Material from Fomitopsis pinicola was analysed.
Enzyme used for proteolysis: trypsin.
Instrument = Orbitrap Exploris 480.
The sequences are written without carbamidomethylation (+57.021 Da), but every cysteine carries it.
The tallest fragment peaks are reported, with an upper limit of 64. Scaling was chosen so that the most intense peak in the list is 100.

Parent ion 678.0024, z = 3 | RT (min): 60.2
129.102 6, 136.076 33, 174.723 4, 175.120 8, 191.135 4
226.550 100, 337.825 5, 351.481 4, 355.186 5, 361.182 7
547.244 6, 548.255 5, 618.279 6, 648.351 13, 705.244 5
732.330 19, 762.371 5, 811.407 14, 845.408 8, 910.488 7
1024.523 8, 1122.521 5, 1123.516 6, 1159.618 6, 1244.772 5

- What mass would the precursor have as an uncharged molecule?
  2030.985 Da = 3 × (m/z − 1.00728).

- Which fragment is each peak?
  y1 +R 175.120
y3 +GE 361.182
y5 +AD 547.244
y6 +A 618.279
y7 +N 732.330
y8 +L 845.408
y10 +NY 1122.521
b6 648.351
b7 +Y 811.407
b8 +V 910.488
b9 +N 1024.523
Imm-Y 136.076
y10 M+1 1123.516

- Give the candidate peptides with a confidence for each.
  {"RSLGYAYVNYLNAADGER": "99%"}

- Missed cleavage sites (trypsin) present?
  The enzyme failed to cut after R1, giving a count of 1.

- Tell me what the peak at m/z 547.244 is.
  You are looking at y5 at m/z 547.244, which corresponds to the last 5 residues (ADGER), charge 1+.

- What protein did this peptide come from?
  Polyadenylate-binding protein (DAEQUDRAFT_725779, A0A165R0Q2, Daedalea quercina), residues 82 to 99 (shared; other genes: 1).